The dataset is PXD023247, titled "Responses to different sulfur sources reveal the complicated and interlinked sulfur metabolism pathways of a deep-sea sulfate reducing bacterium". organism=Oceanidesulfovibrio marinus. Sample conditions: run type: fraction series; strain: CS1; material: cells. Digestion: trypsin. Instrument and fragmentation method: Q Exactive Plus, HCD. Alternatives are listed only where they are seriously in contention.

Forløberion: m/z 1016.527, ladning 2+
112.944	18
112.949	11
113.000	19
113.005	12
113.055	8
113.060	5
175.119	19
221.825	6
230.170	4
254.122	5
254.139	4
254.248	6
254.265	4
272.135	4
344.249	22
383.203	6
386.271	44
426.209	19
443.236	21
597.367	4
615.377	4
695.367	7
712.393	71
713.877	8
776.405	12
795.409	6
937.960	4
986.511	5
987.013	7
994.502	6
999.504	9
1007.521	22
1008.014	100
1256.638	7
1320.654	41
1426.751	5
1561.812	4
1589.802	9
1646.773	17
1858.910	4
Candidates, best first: {"(+229.16)-RPNDSTINEVAYPGNR": "very likely"}
PTMs: a TMT 6/10/11-plex tag on the N-terminus
Monoisotopic mass: 2031.0337 Da
Explained intensity: 72%
Bond coverage: 7 of 15
Observed mass: 2031.039 Da
Peak annotations:
175.119 → y1
230.170 → tag ion
272.135 → y2-NH3
386.271 → b1
426.209 → y4-NH3
443.236 → y4
597.367 → b3
695.367 → b4-NH3
712.393 → b4
713.877 → b11 2+
776.405 → y7
795.409 → b12 2+
1007.521 → p-H2O 2+
1008.014 → p-NH3 2+
1256.638 → b9
1320.654 → y12
1426.751 → b11
1561.812 → a12
1589.802 → b12
1646.773 → y15